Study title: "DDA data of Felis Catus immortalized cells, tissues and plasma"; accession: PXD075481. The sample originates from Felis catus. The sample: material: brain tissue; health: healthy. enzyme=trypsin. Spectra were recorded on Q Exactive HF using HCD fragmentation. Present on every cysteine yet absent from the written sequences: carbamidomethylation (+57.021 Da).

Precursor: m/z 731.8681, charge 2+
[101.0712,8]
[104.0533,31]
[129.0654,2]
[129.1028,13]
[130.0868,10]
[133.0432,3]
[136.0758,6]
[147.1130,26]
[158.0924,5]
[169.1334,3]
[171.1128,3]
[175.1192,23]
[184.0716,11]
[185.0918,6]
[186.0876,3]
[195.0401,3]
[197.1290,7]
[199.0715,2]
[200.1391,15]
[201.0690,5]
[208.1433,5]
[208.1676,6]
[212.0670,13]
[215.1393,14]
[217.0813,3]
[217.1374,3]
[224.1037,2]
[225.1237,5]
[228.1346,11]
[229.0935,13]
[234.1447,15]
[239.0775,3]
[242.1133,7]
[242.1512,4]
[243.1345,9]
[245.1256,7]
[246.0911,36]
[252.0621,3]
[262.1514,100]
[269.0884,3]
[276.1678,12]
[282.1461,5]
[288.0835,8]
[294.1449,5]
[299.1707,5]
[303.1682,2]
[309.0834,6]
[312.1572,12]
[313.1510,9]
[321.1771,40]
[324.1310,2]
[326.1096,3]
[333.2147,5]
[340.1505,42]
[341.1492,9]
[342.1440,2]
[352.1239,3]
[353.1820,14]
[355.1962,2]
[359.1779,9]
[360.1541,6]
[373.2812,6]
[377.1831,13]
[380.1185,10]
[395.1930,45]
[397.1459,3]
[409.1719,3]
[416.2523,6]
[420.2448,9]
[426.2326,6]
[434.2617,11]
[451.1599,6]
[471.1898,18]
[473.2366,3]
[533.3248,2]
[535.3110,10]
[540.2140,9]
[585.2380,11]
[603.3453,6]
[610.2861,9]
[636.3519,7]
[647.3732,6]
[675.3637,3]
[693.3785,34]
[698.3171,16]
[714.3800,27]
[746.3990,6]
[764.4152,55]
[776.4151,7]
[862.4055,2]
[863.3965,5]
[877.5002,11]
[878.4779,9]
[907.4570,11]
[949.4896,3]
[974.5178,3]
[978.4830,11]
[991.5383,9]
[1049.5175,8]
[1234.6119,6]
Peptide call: NNGGAAAMENLSSVK, probable, 90%
Mods: none
Elemental formula: C58H99N19O23S
Theoretical neutral mass: 1461.6882 Da
Precursor mass error: +22.9 ppm
Source protein: Phosphoserine aminotransferase (PSAT1, A0ABI7Y154)
Location: 260-274
Organism: Felis catus
Precursor neutral mass: 1461.722 Da
Order not shown by the fragments: G3-A7, S13-V14
Peak labels: imm. M (104.05); y1-H2O (129.10); y1-NH3 (130.09); y1 (147.11); b2-NH3 (212.07); b2 (229.09); b3-NH3 (269.09); b4-NH3 (326.11); y3 (333.21); b5-NH3 (397.15); y4 (420.24); y5 (533.32); y6 (647.37); y7 (776.42); y8 (907.46); y13 (1234.61)